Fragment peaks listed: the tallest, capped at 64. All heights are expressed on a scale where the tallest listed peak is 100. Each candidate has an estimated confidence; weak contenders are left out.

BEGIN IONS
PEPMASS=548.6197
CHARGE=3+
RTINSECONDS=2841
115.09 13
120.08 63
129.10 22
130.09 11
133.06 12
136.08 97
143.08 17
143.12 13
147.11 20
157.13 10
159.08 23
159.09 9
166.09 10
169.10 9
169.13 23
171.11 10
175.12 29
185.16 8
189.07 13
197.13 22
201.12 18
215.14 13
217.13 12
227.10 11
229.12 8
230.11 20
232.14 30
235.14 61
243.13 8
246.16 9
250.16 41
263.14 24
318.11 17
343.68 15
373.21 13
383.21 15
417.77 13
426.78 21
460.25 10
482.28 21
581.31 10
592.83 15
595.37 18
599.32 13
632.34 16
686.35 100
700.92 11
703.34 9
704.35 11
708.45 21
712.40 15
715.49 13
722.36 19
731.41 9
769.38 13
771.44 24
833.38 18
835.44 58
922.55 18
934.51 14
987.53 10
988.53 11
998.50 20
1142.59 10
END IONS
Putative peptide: TGAAAAVGLVM[Oxidation]PELDGR
Assignment confidence: 99%
PTMs: oxidation on M11
Formula: C69H118N20O24S
Explained intensity: 23%
Backbone bonds with an ion: 9 of 16
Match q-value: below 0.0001
Observed mass: 1642.837 Da
Stretches of unproven order: T1-G2, A4-G8, P12-E13, L14-D15
Assignments:
686.35  y6+
232.14  y2+
175.12  y1+
159.08  b2+
230.11  b3+
833.38  y7+
712.40  b9+
343.68  y6++
769.38  y7-CH4SO+
599.32  b8+
460.25  y4+
581.31  b8-H2O+

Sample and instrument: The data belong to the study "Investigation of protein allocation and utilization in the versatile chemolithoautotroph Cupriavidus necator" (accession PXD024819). Organism(s): Cupriavidus necator H16. The peptides come from proteins digested with trypsin. The instrument in this experiment was Q Exactive HF; ions were fragmented by HCD.